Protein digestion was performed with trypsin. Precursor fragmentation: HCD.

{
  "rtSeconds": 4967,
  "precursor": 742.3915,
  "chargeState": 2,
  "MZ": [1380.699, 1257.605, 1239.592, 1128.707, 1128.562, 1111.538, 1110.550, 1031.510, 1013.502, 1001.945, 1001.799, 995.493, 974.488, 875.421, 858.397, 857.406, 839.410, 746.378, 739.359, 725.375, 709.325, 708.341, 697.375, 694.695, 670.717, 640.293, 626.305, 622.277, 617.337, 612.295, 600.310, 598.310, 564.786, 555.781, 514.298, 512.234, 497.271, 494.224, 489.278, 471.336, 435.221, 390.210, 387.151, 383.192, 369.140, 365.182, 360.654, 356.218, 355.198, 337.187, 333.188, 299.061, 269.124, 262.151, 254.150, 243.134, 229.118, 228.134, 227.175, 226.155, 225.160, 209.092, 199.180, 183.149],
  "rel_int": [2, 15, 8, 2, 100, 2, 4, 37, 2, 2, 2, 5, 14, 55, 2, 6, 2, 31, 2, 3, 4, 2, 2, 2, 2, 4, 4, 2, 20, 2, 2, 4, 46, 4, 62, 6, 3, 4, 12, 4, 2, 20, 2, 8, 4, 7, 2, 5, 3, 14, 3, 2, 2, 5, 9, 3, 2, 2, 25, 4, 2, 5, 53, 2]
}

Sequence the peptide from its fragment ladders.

From precursor m/z 742.3915 and charge 2+, the neutral mass comes to 1482.768 Da.

Starting from water plus a proton (19.018), the y series reads from the C-terminus:
y2 262.151: +243.133 = a gap that could be D + K, or R + S
y3 333.188: +71.037 = A
y4 390.210: +57.022 = G
y5 489.278: +99.068 = V
y6 617.337: +128.059 = Q
y7 746.378: +129.041 = E
y8 875.421: +129.043 = E
y9 974.488: +99.067 = V
y10 1031.510: +57.022 = G
y11 1128.562: +97.052 = P
y12 1257.605: +129.043 = E
Gap between the last y ion and the whole peptide (MH+): 226.17 = maybe L/I + L/I

Start at 1.007 (a proton) and follow the b series from the N-terminus:
b2 227.175: +226.168 = maybe L/I + L/I
b3 356.218: +129.043 = E

These singly charged ions give only part of the sequence: [gap 226.168]EPGVEEQVGA[gap 243.133].

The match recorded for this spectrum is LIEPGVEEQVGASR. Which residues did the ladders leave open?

Gap 226.168 -> LI (226.168)
Gap 243.133 -> SR (243.133)
Total: 1482.768 Da calculated, 1482.768 Da from the precursor.

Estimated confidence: 0.99
Interpreted peaks: y2+ = 262.151, y3+ = 333.188, y4+ = 390.210, y5+ = 489.278, y6+ = 617.337, y7+ = 746.378, y8+ = 875.421, y9+ = 974.488, y10+ = 1031.510, y11+ = 1128.562, y11++ = 564.786, y12+ = 1257.605, b2+ = 227.175, b3+ = 356.218, y6-NH3+ = 600.310, y7-NH3++ = 365.182, y8-H2O+ = 857.406, y8-NH3+ = 858.397, y10-H2O+ = 1013.502, y11-H2O+ = 1110.550, y11-NH3+ = 1111.538, y11-H2O++ = 555.781, y12-H2O+ = 1239.592, a2+ = 199.180, internal-QV = 228.134, internal-VE = 229.118, internal-IE = 243.134, internal-PGV = 254.150, internal-EEQ-H2O = 369.140, internal-EPGV = 383.192, internal-EEQ = 387.151, internal-PGVEE = 512.234, internal-PGVEEQ = 640.293